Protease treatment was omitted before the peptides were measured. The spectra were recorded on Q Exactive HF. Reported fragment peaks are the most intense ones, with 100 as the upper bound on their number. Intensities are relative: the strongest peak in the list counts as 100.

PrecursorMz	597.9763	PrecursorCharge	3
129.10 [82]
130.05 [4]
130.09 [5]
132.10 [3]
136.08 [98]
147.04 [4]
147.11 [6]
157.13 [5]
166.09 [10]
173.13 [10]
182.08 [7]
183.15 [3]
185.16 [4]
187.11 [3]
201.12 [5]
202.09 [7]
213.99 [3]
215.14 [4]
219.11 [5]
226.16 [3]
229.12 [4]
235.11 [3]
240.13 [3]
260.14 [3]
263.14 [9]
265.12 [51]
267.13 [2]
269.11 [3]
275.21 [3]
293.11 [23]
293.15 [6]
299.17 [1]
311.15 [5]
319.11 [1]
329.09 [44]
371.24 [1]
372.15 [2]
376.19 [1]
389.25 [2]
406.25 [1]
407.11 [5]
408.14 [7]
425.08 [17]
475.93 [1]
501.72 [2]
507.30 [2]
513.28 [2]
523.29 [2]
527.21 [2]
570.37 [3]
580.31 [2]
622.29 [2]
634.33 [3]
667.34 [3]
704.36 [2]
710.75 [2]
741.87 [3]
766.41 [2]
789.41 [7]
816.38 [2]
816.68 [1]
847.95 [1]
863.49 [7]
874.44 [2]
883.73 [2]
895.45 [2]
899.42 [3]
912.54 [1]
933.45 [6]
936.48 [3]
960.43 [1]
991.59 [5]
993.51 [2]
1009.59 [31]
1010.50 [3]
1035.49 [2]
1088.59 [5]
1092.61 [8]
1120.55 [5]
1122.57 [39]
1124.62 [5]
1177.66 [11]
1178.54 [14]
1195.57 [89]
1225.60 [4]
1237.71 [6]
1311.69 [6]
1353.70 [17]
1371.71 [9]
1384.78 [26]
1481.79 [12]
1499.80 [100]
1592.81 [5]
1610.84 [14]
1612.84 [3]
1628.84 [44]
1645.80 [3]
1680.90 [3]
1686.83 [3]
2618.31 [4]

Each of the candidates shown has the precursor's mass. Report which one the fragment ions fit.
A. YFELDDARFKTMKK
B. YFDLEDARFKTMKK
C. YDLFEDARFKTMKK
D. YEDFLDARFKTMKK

The answer is D.

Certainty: 0.99
Fragment assignments: 1499.80 [y12] | 136.08 [Y immonium] | 129.10 [y1-18] | 265.12 [a2] | 1628.84 [y13] | 1009.59 [y8] | 1384.78 [y11] | 293.11 [b2] | 1610.84 [y13-18] | 1481.79 [y12-18] | 408.14 [b3] | 1237.71 [y10] | 147.11 [y1] | 130.09 [y1-17] | 201.12 [internal LD-28] | 991.59 [y8-18] | 1124.62 [y9] | 229.12 [internal LD] | 275.21 [y2] | 1645.80 [b13] | 260.14 [internal MK] | 507.30 [y4] | 376.19 [internal DFL] | 406.25 [y3]